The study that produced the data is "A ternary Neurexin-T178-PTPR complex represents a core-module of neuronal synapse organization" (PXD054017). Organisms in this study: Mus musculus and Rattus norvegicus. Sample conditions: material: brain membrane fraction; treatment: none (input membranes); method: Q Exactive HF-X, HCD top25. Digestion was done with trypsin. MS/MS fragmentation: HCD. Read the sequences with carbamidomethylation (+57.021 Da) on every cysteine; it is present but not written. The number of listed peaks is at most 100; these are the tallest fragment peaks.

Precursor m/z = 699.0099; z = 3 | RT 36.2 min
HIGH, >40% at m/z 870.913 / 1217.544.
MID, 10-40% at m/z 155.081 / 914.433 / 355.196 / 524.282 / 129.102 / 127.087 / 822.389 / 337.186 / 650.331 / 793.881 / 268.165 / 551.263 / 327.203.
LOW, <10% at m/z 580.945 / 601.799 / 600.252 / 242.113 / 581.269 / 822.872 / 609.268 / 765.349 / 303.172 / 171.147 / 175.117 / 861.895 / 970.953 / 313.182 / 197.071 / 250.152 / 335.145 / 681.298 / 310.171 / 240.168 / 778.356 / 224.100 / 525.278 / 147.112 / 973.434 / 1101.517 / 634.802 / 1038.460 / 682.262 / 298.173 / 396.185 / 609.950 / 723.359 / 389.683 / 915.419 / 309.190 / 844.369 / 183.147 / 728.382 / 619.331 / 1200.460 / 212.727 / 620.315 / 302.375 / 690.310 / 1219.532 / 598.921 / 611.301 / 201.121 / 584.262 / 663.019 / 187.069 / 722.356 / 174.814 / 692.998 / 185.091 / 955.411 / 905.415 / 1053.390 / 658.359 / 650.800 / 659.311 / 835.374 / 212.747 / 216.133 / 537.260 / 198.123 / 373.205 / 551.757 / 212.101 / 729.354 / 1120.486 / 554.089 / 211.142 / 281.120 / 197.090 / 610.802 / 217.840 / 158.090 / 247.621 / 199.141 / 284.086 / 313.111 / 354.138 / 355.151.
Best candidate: GPLSPGGPSKPGGGGGGPGSSSTSR (confident, 99%)
Modifications: none | Formula: C85H139N29O33 | Theoretical neutral mass: 2094.0090 Da | Explained intensity: 70% | Backbone bonds with an ion: 13 of 24 | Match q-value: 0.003 | Organism: Mus musculus | Cleavage: one end was not made by the enzyme
Assignments: {"y1+": 175.117, "y5+": 537.260, "y7+": 681.298, "y8+": 778.356, "y8++": 389.683, "y9+": 835.374, "y14+": 1120.486, "y15+": 1217.544, "y15++": 609.268, "y18++": 765.349, "y19++": 793.881, "y20++": 822.389, "y21++": 870.913, "y22++": 914.433, "y22+++": 609.950, "y23++": 970.953, "b2+": 155.081, "b3+": 268.165, "b4+": 355.196, "b17++": 659.311, "y1-NH3+": 158.090, "y14-H2O++": 551.757, "y15-H2O++": 600.252, "y21-H2O++": 861.895, "y22-H2O++": 905.415, "b3-H2O+": 250.152, "b4-H2O+": 337.186, "b17-H2O++": 650.331, "b17-NH3++": 650.800, "a2+": 127.087, "a3+": 240.168, "a4+": 327.203, "prec-H2O+++": 692.998, "internal-PL-CO": 183.147, "internal-SP": 185.091, "internal-SK-H2O": 198.123, "internal-LS": 201.121, "internal-PL": 211.142, "internal-PGG": 212.101, "internal-SK": 216.133, "internal-SPG-H2O": 224.100, "internal-SPG": 242.113, "internal-PLS": 298.173, "internal-PSK": 313.182, "internal-PGGPS": 396.185, "internal-PGGPSK": 524.282, "internal-PGGPSK iso1": 525.278}